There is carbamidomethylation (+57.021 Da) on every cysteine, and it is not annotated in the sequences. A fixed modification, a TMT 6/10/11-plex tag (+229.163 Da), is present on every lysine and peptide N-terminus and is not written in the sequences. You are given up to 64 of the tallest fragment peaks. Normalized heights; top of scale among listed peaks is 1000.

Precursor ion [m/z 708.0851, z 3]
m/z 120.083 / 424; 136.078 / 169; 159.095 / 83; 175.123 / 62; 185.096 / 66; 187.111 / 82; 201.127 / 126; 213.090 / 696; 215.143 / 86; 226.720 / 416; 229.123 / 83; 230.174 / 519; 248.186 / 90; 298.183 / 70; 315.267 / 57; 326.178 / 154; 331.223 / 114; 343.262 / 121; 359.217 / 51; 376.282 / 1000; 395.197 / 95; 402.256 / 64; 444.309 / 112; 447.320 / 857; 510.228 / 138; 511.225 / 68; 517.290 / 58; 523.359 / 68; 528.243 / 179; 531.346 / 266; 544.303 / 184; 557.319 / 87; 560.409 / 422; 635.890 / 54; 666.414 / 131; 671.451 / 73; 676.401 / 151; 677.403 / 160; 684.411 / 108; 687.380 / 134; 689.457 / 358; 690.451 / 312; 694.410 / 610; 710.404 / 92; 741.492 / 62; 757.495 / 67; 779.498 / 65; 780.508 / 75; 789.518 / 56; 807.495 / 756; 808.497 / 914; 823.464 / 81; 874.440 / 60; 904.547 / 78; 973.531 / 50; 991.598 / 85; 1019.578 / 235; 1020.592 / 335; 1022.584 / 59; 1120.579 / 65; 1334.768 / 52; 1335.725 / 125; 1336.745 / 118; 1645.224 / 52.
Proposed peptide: TLSYLPDLSDVELAK
Confidence: confident, 99%
Mods: only the fixed ones | Matched intensity: 59% | Bonds covered: 11 of 14 | Measured neutral mass: 2121.233 Da | Peptide ends: one end was not made by the enzyme | Residues whose order the peaks leave open: L8-V11
Peak identities:
m/z 120.083 / 424 "n/a"; 136.078 / 169 "Imm-Y"; 159.095 / 83 "n/a"; 175.123 / 62 "n/a"; 185.096 / 66 "internal PD-CO"; 187.111 / 82 "n/a"; 201.127 / 126 "internal LS"; 213.090 / 696 "internal PD"; 215.143 / 86 "n/a"; 226.720 / 416 "n/a"; 229.123 / 83 "internal DL"; 230.174 / 519 "whole tag"; 248.186 / 90 "n/a"; 298.183 / 70 "n/a"; 315.267 / 57 "n/a"; 326.178 / 154 "internal LPD"; 331.223 / 114 "b1"; 343.262 / 121 "n/a"; 359.217 / 51 "n/a"; 376.282 / 1000 "y1"; 395.197 / 95 "n/a"; 402.256 / 64 "n/a"; 444.309 / 112 "b2"; 447.320 / 857 "y2"; 510.228 / 138 "n/a"; 511.225 / 68 "n/a"; 517.290 / 58 "n/a"; 523.359 / 68 "n/a"; 528.243 / 179 "internal PDLSD"; 531.346 / 266 "b3"; 544.303 / 184 "n/a"; 557.319 / 87 "n/a"; 560.409 / 422 "y3"; 635.890 / 54 "n/a"; 666.414 / 131 "a4"; 671.451 / 73 "n/a"; 676.401 / 151 "b4-H2O"; 677.403 / 160 "n/a"; 684.411 / 108 "n/a"; 687.380 / 134 "n/a"; 689.457 / 358 "y4"; 690.451 / 312 "y4 iso1"; 694.410 / 610 "b4"; 710.404 / 92 "n/a"; 741.492 / 62 "n/a"; 757.495 / 67 "n/a"; 779.498 / 65 "a5"; 780.508 / 75 "n/a"; 789.518 / 56 "n/a"; 807.495 / 756 "b5"; 808.497 / 914 "n/a"; 823.464 / 81 "n/a"; 874.440 / 60 "n/a"; 904.547 / 78 "b6"; 973.531 / 50 "n/a"; 991.598 / 85 "n/a"; 1019.578 / 235 "b7"; 1020.592 / 335 "n/a"; 1022.584 / 59 "n/a"; 1120.579 / 65 "n/a"; 1334.768 / 52 "n/a"; 1335.725 / 125 "n/a"; 1336.745 / 118 "n/a"; 1645.224 / 52 "n/a".

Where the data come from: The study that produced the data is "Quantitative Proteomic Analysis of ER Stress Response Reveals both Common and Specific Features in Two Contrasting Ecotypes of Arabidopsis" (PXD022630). The sample was obtained from Arabidopsis thaliana. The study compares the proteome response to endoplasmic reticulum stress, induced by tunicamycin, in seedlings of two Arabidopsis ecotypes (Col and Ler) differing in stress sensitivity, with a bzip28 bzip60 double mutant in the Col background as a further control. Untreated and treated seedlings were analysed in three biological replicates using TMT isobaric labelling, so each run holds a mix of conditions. Sample details: material: whole seedlings. Proteins were digested with trypsin. Instrument = Q Exactive; fragmentation = HCD.